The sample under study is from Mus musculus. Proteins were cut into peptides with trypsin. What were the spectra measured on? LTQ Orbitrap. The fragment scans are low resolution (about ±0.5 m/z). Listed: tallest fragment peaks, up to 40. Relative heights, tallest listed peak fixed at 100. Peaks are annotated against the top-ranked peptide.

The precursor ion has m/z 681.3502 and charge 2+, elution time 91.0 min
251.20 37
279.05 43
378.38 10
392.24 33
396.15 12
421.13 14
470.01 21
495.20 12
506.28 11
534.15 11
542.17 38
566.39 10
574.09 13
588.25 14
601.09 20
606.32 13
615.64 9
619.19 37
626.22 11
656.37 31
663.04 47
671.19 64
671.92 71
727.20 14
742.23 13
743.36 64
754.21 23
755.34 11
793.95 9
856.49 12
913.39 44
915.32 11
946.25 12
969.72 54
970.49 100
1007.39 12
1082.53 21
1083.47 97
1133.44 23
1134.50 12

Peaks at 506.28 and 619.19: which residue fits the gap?
Taking the difference yields 112.91, in agreement with leucine or isoleucine (L/I), residue mass 113.08.

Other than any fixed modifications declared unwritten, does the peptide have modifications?
Yes; a heavy SILAC label on K12.

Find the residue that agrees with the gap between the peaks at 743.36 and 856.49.
The gap comes to 113.13. The residue that fits is leucine or isoleucine (L/I), residue mass 113.08.

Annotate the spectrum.
470.01 = y4 | 656.37 = y5 | 743.36 = y6 | 856.49 = y7 | 913.39 = y8 | 970.49 = y9 | 1083.47 = y10 | 542.17 = y10^2 | 615.64 = y11^2 | 279.05 = b2 | 392.24 = b3 | 506.28 = b5 | 619.19 = b6 | 1007.39 = b9 | 251.20 = a2 | 421.13 = a4 | 671.92 = precursor-H2O^2

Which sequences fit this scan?
MFIGGLSWDTTK[Label:13C(6)]
Chance of being right: 99%

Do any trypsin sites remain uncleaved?
Missed cleavages: none.